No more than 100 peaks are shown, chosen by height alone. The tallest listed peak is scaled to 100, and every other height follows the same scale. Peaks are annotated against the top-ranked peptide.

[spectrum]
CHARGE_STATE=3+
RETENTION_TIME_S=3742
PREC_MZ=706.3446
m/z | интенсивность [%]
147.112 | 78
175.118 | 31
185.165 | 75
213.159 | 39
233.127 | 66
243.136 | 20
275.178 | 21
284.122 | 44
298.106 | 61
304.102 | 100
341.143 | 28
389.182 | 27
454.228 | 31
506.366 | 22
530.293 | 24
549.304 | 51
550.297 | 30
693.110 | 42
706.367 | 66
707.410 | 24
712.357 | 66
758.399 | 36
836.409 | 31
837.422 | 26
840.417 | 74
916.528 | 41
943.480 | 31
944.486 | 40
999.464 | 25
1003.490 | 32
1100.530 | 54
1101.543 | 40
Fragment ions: 175.118 [y1], 341.143 [b3], 389.182 [int. PYQ], 454.228 [b4], 712.357 [y6], 836.409 [b8-18], 840.417 [y7], 999.464 [b9-18], 1003.490 [y8], 1100.530 [y9], 1101.543 [y9 isotope]
Best match: NPEIIGETYPYQYSSSIR
Confidence in the match: 90%
PTMs: none
Calculated monoisotopic mass: 2116.0113 Da
Precursor error: +0.3 ppm
Matched intensity: 32%
Bonds covered: 7 of 17
Measured neutral mass: 2116.012 Da
Order taken from the database: N1-E3, I5-Y9, Y13-I17

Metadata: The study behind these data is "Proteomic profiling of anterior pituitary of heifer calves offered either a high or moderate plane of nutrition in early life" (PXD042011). Sample: Bos taurus. Experimental condition: material: anterior pituitary; time: 21 weeks of age. The protease here was trypsin. Run on Q Exactive HF, fragmented with HCD.